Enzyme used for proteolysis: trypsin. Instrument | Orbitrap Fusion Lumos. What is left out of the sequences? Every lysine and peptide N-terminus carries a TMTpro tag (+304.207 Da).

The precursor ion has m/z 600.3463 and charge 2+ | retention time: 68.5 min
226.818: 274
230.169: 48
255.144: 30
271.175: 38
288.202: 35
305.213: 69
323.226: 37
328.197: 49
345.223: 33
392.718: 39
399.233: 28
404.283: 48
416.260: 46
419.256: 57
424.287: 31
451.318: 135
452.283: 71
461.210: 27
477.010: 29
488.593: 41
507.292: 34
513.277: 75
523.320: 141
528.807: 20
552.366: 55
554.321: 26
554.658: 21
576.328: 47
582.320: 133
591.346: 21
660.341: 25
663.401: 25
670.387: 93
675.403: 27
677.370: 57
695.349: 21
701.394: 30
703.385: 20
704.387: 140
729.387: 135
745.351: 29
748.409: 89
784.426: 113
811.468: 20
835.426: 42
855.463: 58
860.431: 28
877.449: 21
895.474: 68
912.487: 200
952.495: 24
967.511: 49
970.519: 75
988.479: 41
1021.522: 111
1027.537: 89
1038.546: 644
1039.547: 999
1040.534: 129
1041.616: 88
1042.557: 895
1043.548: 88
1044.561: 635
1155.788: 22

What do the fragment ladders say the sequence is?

The 2+ precursor at m/z 600.3463 corresponds to a neutral mass of 1198.678 Da.

The y ions, taken from the C-terminus, build up from water plus a proton (19.018):
y2 288.202: +269.184 = a mass that would fit L/I + R
y3 345.223: +57.021 = G
y4 416.260: +71.037 = A
y6 677.370: +261.110 = a mass that would fit F + N
y7 748.409: +71.039 = A
From the last y ion up to MH+: 451.28 = F with the terminal +304.21

b ladder, starting at 1.007 for a proton, read from the N-terminus:
b1 452.283: +451.276 = F with the terminal +304.21
b2 523.320: +71.037 = A
b3 670.387: +147.067 = F
b4 784.426: +114.039 = N
b5 855.463: +71.037 = A
b6 912.487: +57.024 = G
Between the last b ion and the whole peptide (MH+ - H2O): 269.19 = a mass that would fit L/I + R

That gives FAFNAG[gap 269.184]; these steps do not settle the rest.

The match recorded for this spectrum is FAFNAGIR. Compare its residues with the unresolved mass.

269.184 Da is IR, whose residues add up to 269.185.
The peptide's calculated mass is 1198.678 Da.

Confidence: 0.99
Ion assignments: 912.487 = b6 | 523.320 = b2 | 784.426 = b4 | 670.387 = b3 | 748.409 = y7 | 513.277 = y5-NH3 | 452.283 = b1 | 305.213 = whole tag | 855.463 = b5 | 677.370 = y6 | 328.197 = y3-NH3 | 416.260 = y4 | 271.175 = y2-NH3 | 288.202 = y2 | 345.223 = y3 | 424.287 = a1 | 399.233 = y4-NH3 | 660.341 = y6-NH3